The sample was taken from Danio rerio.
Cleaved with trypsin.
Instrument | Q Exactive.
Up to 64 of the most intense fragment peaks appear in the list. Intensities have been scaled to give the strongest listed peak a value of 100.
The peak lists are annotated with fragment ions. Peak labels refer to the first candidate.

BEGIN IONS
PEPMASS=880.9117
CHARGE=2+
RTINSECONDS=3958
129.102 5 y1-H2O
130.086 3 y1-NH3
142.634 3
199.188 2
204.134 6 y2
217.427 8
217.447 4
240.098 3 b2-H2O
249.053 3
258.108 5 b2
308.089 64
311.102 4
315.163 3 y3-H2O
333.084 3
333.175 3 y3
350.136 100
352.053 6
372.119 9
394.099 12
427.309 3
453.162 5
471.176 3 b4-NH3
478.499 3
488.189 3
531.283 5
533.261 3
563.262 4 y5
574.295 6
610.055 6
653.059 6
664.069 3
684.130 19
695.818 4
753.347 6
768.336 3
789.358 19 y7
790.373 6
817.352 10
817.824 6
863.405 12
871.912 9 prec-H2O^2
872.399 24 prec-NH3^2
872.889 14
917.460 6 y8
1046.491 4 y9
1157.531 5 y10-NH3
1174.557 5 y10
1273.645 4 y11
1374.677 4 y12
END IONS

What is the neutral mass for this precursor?
1759.809 Da [(m/z − 1.00728) × 2].

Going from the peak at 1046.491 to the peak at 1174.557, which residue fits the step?
Here the gap is 128.066, a match for glutamine (Q) with its residue mass of 128.059.

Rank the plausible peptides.
QEETVQEKPETEEGK
Reliability: near certain
Alternatives: -

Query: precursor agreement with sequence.
Calculation gives m/z 880.9129, hence an error of -1.3 ppm.

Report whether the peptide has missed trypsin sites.
None.

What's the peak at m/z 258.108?
The ion b2 gives the peak at m/z 258.108; it corresponds to the first 2 residues (QE), charge 1+.